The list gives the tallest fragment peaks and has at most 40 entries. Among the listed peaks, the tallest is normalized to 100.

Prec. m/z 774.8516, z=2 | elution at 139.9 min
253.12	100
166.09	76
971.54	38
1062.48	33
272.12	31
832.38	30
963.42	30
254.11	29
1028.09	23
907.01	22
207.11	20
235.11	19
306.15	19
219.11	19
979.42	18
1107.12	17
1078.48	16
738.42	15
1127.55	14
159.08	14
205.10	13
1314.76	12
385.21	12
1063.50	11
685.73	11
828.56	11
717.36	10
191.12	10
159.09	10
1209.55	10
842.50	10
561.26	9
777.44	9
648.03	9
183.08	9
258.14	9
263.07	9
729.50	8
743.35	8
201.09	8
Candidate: FGVEQGVDM[Oxidation]VFASF
Probability: 99%
Formula: C71H101N15O22S
Precursor mass error: -5.2 ppm
Peptide ends: one end was not made by the enzyme
Peak identities:
166.09: y1
253.12: y2
205.10: b2
561.26: b5
717.36: b7
832.38: b8
979.42: b9
1078.48: b10
235.11: y2-H2O
306.15: y3-H2O
272.12: int GVD

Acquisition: Source species: Cricetulus griseus. Experimental condition: strain: CHO-K1 (monoclonal antibody producing); material: cells; medium: SFM-II; treatment: temperature shift to 31 °C. The protein sample was treated with trypsin for digestion. How were the spectra acquired? On Orbitrap Eclipse, using HCD.